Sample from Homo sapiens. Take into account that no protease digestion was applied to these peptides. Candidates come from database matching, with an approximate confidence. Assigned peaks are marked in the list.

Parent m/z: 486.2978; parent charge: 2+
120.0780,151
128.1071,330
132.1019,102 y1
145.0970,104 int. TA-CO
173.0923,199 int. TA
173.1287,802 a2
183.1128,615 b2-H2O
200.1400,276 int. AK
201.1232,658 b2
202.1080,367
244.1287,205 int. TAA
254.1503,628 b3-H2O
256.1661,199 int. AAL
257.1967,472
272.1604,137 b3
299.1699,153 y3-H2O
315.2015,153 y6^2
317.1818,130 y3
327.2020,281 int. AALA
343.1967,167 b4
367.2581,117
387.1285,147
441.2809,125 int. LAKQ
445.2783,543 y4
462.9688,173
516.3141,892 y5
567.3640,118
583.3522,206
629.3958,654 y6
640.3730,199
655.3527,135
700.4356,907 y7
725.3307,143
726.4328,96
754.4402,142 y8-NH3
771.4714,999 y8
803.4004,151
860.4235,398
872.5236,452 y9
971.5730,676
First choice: VTAALAKQGL [firm, 99%]
Theoretical neutral mass: 970.5811 Da; Precursor error: -0.1 ppm; Matched intensity: 71%; Organism: Homo sapiens; Neutral mass: 970.581 Da